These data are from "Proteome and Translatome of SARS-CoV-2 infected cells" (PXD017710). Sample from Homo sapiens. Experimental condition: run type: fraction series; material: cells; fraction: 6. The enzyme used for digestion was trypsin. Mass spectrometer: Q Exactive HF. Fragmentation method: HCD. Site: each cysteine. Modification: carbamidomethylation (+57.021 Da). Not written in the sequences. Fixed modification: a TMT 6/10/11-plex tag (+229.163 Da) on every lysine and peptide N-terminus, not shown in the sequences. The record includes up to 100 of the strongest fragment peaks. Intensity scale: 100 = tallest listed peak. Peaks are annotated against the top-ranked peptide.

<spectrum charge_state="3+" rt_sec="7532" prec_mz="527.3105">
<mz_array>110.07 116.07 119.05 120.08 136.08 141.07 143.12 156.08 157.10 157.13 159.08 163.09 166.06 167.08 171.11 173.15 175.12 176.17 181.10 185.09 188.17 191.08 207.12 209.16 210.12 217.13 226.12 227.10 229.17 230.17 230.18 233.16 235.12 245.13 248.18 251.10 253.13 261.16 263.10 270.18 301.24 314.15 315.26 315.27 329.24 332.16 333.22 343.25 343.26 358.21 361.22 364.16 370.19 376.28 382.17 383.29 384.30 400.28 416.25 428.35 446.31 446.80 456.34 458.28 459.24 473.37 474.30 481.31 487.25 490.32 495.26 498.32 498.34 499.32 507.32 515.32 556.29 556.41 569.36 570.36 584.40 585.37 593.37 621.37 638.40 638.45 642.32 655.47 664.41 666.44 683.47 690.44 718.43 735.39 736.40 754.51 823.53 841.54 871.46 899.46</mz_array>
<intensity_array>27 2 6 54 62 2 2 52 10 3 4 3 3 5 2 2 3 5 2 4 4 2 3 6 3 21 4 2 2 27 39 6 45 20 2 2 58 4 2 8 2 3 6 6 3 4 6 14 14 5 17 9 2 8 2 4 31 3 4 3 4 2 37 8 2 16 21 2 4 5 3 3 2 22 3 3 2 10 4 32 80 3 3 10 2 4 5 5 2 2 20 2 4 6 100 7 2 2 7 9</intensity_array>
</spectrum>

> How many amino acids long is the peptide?
Residues: 12.

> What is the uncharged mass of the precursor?
A neutral mass of 1578.910 Da follows from (m/z − 1.00728) × 3.

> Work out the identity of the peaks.
156.08 (y1) | 253.13 (y2) | 382.17 (y3) | 495.26 (y4) | 642.32 (y5) | 370.19 (y6^2) | 343.25 (b1) | 456.34 (b2) | 584.40 (b3) | 683.47 (b4) | 754.51 (b5) | 841.54 (b6) | 235.12 (y2-H2O) | 364.16 (y3-H2O) | 666.44 (b4-NH3) | 823.53 (b6-H2O) | 315.26 (a1) | 428.35 (a2) | 556.41 (a3) | 655.47 (a4) | 314.15 (internal SPF-H2O) | 332.16 (internal SPF) | 358.21 (internal PFL) | 487.25 (internal PFLE) | 110.07 (imm(H)) | 120.08 (imm(F)) | 230.17 (tag ion)

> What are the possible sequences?
LLQVASPFLEPH
Estimated confidence: 90%
Other contenders: -

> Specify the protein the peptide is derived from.
Nuclear pore complex protein Nup155 (NUP155, O75694), residues 1052 to 1063.

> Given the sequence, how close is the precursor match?
Theory gives m/z 527.3064; the error is then +7.8 ppm.

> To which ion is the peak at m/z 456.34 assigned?
m/z: 456.34 | Ion: b2 | Description: the first 2 residues (LL), charge 1+

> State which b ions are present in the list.
b1, b2, b3, b4, b5 and b6.